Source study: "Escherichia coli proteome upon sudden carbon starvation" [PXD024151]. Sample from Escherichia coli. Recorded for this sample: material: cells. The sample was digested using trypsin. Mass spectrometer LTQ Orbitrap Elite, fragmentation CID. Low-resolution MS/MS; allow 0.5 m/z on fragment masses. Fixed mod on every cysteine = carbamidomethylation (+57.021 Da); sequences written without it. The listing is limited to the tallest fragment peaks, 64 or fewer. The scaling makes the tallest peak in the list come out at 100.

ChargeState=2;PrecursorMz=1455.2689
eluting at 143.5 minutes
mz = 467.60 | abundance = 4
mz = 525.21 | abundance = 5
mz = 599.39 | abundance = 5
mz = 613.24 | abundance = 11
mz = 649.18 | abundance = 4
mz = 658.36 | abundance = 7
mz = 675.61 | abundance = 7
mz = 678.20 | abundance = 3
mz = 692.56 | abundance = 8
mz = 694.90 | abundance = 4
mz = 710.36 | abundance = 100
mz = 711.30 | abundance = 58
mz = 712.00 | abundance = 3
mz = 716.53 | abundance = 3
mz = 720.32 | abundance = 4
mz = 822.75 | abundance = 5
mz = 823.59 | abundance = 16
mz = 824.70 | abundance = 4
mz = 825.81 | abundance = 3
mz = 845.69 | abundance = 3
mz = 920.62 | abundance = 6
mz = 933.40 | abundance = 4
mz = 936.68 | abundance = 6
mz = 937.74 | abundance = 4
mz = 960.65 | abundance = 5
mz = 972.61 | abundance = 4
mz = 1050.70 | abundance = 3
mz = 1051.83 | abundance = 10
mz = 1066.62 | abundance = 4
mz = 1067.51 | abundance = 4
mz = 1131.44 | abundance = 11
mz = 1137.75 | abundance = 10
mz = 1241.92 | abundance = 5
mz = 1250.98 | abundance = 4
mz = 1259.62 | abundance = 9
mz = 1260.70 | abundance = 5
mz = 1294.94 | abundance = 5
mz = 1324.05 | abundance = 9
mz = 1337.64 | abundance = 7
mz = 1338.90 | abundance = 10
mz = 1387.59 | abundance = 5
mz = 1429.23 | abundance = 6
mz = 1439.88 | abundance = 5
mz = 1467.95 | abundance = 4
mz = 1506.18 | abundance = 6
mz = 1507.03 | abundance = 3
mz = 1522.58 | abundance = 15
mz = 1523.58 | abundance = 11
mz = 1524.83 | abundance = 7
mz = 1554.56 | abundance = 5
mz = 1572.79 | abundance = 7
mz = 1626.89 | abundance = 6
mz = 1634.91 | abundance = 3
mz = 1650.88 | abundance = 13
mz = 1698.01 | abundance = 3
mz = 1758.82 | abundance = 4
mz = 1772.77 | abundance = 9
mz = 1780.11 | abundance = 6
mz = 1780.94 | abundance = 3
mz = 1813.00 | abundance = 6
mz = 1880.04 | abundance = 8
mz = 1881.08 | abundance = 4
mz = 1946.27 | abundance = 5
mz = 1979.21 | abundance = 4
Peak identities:
613.24: y_5
710.36: y_6
823.59: y_7
936.68: y_8
1050.70: y_9
1137.75: y_10
1250.98: y_11
1337.64: y_12
1522.58: y_14
1650.88: y_15
1780.11: y_16
1259.62: b_12
1387.59: b_13
1572.79: b_15
1772.77: b_17
692.56: y_6-H2O
658.36: b_7-NH3
711.30: y_6 iso1
824.70: y_7 iso1
937.74: y_8 iso1
1260.70: b_12 iso1
1523.58: y_14 iso1
1780.94: y_16 iso1
Sequence: SM[Oxidation]AAQAVEQVVEQGQSLSNILPPLQQK
Probability correct: 90%
Other candidates: none close
PTMs: oxidation on M2; Theoretical neutral mass: 2908.4964 Da; Bond coverage: 11 of 26; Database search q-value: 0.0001; Taxon: Escherichia coli; Measured neutral mass: 2908.523 Da; Stretches of unproven order: S1-V11, G14-Q15, P23-K27